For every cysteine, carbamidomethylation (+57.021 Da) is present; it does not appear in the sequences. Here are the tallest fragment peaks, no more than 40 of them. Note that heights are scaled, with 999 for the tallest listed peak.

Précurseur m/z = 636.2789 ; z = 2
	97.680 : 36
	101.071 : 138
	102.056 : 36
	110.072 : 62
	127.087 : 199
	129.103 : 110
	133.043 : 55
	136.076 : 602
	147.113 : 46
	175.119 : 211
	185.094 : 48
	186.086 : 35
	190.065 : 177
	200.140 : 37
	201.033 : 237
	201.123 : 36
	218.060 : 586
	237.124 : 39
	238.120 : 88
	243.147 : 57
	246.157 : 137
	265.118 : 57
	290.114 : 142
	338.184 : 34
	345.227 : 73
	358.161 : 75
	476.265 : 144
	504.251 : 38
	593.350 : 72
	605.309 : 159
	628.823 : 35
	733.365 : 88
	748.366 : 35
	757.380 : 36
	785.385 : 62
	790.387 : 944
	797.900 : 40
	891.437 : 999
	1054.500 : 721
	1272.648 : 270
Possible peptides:
1. GCYTGQEMVAR [almost certain]
Modified residues: only the fixed ones; Monoisotopic mass: 1270.5434 Da; Error: -0.2 ppm; Matched intensity: 74%; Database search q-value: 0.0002; Residues the ladder does not order: G1-C2
Assigned peaks:
	97.680 : 36 = unassigned
	101.071 : 138 = immonium Q
	102.056 : 36 = immonium E
	110.072 : 62 = unassigned
	127.087 : 199 = unassigned
	129.103 : 110 = unassigned
	133.043 : 55 = immonium C(cam)
	136.076 : 602 = immonium Y
	147.113 : 46 = unassigned
	175.119 : 211 = y1
	185.094 : 48 = unassigned
	186.086 : 35 = GQ internal
	190.065 : 177 = a2
	200.140 : 37 = unassigned
	201.033 : 237 = unassigned
	201.123 : 36 = unassigned
	218.060 : 586 = b2
	237.124 : 39 = YT-CO internal
	238.120 : 88 = unassigned
	243.147 : 57 = unassigned
	246.157 : 137 = y2
	265.118 : 57 = YT internal
	290.114 : 142 = unassigned
	338.184 : 34 = unassigned
	345.227 : 73 = y3
	358.161 : 75 = unassigned
	476.265 : 144 = y4
	504.251 : 38 = unassigned
	593.350 : 72 = unassigned
	605.309 : 159 = y5
	628.823 : 35 = unassigned
	733.365 : 88 = y6
	748.366 : 35 = unassigned
	757.380 : 36 = unassigned
	785.385 : 62 = unassigned
	790.387 : 944 = y7
	797.900 : 40 = unassigned
	891.437 : 999 = y8
	1054.500 : 721 = y9
	1272.648 : 270 = unassigned

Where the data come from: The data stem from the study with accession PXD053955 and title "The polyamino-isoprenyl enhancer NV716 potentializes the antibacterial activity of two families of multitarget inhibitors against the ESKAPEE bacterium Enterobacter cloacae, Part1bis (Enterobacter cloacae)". The material is from Enterobacter cloacae. Cleavage enzyme: trypsin. Instrument = Q Exactive Plus. Processing: isotope clusters collapsed and converted to charge 1; other peaks left as measured.